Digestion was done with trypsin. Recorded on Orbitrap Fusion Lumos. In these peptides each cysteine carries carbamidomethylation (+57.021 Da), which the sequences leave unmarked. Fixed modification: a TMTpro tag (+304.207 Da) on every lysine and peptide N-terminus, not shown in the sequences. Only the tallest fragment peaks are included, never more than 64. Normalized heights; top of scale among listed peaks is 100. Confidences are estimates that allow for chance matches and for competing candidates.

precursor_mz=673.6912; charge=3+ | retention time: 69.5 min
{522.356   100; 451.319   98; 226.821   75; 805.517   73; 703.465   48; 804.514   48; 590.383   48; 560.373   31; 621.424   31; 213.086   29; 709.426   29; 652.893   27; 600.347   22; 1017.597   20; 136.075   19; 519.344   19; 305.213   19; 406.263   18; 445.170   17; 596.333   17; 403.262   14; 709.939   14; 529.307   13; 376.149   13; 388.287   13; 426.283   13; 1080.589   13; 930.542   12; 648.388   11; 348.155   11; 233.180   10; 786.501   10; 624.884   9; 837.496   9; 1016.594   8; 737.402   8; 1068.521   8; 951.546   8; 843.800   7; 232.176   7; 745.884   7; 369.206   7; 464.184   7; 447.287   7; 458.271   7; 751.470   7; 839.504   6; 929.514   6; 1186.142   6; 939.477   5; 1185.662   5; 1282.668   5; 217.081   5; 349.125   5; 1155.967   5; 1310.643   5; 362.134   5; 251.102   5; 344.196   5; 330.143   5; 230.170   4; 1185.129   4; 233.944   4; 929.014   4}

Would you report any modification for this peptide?
Yes. Modification list: oxidation on W8.

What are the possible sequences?
GYALLEEW(ox)HAAPSVR, probability 0.90

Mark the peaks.
b4 709.426 | y6 600.347 | immonium Y 136.075 | whole tag 305.213 | b3 596.333 | y5 529.307 | b7 1080.589 | y7 737.402 | y9 1068.521 | b6 951.546 | b10 2+ 745.884 | y7 2+ 369.206 | y4 458.271 | y8 939.477 | b8 1282.668 | y11 1310.643 | y3-NH3 344.196

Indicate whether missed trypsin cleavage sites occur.
There are none.

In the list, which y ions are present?
y4, y5, y6, y7, y8, y9 and y11.

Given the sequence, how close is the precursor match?
By calculation the m/z is 673.6921, which means an error of -1.4 ppm.